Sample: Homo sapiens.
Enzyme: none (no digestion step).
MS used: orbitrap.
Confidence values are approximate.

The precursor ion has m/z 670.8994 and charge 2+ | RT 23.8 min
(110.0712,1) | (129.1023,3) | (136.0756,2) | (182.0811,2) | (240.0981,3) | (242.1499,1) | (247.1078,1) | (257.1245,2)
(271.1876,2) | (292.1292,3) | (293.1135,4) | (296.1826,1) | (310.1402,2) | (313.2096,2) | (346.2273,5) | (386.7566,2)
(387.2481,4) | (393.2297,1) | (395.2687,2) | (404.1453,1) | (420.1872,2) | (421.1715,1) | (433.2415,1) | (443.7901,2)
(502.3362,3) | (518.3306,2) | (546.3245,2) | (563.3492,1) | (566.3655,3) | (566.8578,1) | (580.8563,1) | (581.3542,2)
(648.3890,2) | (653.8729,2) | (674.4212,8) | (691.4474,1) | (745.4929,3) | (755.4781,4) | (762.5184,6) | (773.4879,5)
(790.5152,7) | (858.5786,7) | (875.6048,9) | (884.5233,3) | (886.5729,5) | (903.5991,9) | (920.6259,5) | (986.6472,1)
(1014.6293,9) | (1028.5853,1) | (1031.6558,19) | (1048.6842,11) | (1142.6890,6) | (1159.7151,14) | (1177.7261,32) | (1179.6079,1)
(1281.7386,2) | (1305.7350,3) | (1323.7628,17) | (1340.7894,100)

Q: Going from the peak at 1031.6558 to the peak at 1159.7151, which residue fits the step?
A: Difference 128.0593, in line with glutamine (Q) (residue mass 128.0586).

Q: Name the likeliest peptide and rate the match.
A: RRHIKVIQQY
Est. probability: 99%

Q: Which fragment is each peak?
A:
182.0811,y1 +Y
310.1402,y2 +Q
1028.5853,y8
313.2096,b2 +RR
563.3492,b4 +HI
691.4474,b5 +K
346.2273,b5(2+)
790.5152,b6 +V
903.5991,b7 +I
1031.6558,b8 +Q
1159.7151,b9 +Q
292.1292,y2-18
293.1135,y2-17
420.1872,y3-18
421.1715,y3-17
296.1826,b2-17
433.2415,b3-17
546.3245,b4-17
674.4212,b5-17
773.4879,b6-17
386.7566,b6-18(2+)
387.2481,b6-17(2+)
886.5729,b7-17
443.7901,b7-17(2+)
1014.6293,b8-17
1142.6890,b9-17
762.5184,a6
875.6048,a7
1340.7894,prec
110.0712,Imm-H
136.0756,Imm-Y

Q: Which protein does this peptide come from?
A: Nck-associated protein 1-like (NCKAP1L, P55160), residues 419 to 428.